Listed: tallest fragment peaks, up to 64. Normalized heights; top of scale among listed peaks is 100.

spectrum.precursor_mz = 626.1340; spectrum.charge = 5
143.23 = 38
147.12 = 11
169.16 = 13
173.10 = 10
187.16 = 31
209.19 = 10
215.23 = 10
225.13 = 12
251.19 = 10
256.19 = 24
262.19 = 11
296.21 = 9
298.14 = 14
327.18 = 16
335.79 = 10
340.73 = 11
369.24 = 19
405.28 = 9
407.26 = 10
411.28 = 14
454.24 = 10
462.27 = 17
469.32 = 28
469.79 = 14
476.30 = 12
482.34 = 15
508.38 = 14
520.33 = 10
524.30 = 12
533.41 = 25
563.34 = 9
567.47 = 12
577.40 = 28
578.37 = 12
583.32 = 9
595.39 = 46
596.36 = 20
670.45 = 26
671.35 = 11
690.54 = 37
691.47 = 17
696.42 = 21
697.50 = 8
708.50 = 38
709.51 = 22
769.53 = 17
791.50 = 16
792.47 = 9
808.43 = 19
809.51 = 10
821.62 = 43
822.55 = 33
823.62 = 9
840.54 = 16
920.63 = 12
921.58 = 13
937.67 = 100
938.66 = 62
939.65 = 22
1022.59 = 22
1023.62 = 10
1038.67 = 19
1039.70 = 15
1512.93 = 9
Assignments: 143.23 a1, 147.12 y1, 262.19 y2, 335.79 y6^2, 411.28 b7^2, 462.27 y4, 469.32 y9^2, 508.38 b4, 533.41 y5, 577.40 b5-H2O, 578.37 b5-H2O isotope, 595.39 b5, 596.36 b5 isotope, 670.45 y6, 671.35 y6 isotope, 690.54 b6-H2O, 691.47 b6-H2O isotope, 708.50 b6, 709.51 b6 isotope, 769.53 y7, 808.43 b14^2, 821.62 b7, 840.54 y8, 920.63 b8, 937.67 y9, 938.66 y9 isotope, 1038.67 y10, 1039.70 y10 isotope
Leading candidate: (cam)-LLSHSLLVTLAC(cam)HLPNDFTPAVHASLDK
Reliability: more likely than not, 65%
Lower-ranked matches: LLSH(cam)SLLVTLAC(cam)HLPNDFTPAVHASLDK (less likely, 5%)
These differ only in where the modification sits.
Measured neutral mass: 3125.634 Da

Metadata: Cleaved with trypsin. Fragmentation by HCD. Fragment masses are of low resolution, good to about 0.5 m/z.